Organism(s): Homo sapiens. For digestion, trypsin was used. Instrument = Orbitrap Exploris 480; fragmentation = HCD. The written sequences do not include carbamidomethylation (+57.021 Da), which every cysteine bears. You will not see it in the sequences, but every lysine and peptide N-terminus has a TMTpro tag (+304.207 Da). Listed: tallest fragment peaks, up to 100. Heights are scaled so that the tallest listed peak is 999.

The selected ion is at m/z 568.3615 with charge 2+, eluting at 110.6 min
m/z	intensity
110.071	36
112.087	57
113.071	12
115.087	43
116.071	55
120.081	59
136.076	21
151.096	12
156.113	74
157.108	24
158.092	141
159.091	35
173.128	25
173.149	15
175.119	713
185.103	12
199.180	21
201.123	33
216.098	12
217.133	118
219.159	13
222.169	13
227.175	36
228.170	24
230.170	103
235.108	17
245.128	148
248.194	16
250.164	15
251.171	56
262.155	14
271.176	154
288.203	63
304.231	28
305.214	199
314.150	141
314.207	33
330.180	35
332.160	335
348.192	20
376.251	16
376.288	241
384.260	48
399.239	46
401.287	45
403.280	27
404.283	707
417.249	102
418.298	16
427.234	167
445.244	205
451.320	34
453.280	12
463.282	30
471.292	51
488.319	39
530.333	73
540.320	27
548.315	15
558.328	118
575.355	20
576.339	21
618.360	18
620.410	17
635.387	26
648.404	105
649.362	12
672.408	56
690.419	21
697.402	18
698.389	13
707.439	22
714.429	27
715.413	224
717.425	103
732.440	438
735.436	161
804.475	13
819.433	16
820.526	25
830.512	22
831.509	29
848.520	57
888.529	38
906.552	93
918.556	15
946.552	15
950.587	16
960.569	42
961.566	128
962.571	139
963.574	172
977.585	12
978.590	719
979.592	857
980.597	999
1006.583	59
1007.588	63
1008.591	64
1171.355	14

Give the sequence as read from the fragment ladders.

Precursor m/z 568.3615, charge 2+, neutral mass 1134.708 Da.

Beginning at water plus a proton (19.018), read the y ions from the C-terminus:
y1 175.119: +156.101 = R
y2 288.203: +113.084 = L/I
y3 401.287: +113.084 = L/I
y4 488.319: +87.032 = S
y5 635.387: +147.068 = F
y6 732.440: +97.053 = P
What is left from the last y ion to MH+: 403.28 = V with the terminal +304.21

b series, reading in from the N-terminus, initial value a proton (1.007):
b1 404.283: +403.276 = V with the terminal +304.21
b3 648.404: +244.121 = tentatively F + P, or L/I + M, order unknown
b4 735.436: +87.032 = S
b5 848.520: +113.084 = L/I
From the last b ion to the whole peptide (MH+ - H2O): 269.19 = tentatively L/I + R, order unknown

The matching sequence is VPFSLLR, which has a calculated mass of 1134.709 Da. The ladders do not distinguish L from I.

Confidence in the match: very strong, 99%
Fragment matches:
175.12: y1
404.28: b1
732.44: y6
332.16: internal-PFS
376.29: a1
715.41: y6-NH3
445.24: internal-PFSL
305.21: intact tag
735.44: b4
271.18: y2-NH3
158.09: y1-NH3
314.15: internal-PFS-H2O
558.33: internal-PFSLL
648.40: b3
717.43: b4-H2O
288.20: y2
120.08: Imm-F
112.09: Imm-R-NH3
848.52: b5
471.29: y4-NH3
384.26: y3-NH3
401.29: y3
488.32: y4
330.18: internal-FSL-H2O
314.21: internal-SLL
714.43: y6-H2O
635.39: y5
820.53: a5
157.11: y1-H2O
707.44: a4
830.51: b5-H2O
348.19: internal-FSL
618.36: y5-NH3
620.41: a3